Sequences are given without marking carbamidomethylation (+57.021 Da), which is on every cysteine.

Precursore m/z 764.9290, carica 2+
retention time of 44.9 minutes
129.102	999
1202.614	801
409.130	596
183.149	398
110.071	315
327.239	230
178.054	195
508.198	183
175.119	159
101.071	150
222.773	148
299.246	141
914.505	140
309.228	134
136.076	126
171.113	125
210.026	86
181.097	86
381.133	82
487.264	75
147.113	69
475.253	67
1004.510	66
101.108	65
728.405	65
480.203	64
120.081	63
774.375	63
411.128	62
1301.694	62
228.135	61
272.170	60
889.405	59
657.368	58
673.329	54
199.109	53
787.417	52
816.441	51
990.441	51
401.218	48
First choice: KVVPTFEAVAPQSR (0.99)
Modified residues: none
Elemental formula: C69H113N19O20
Mass error: +1.6 ppm
Matched intensity: 33%
Bond coverage: 7 of 13
Protein: HAUS augmin-like complex subunit 5 (HAUS5, O94927)
Residues: 428-441
Neutral mass: 1527.843 Da
Order not shown by the fragments: K1-V2, P4-T5, F6-E7, V9-A10, P11-S13
Explained peaks: Imm-Q = 101.071, a_1 = 101.108, Imm-F = 120.081, y_1 = 175.119, a_3 = 299.246, b_3-H2O = 309.228, b_3 = 327.239, y_4 = 487.264, y_6 = 657.368, y_7 = 728.405, y_9 = 1004.510, y_11 = 1202.614, y_12 = 1301.694

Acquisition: This one is from Homo sapiens. Conditions of this sample: material: colon tissue; method: LC-MS/MS, Q Exactive HF. Protease used: trypsin. Fragmentation was done with HCD.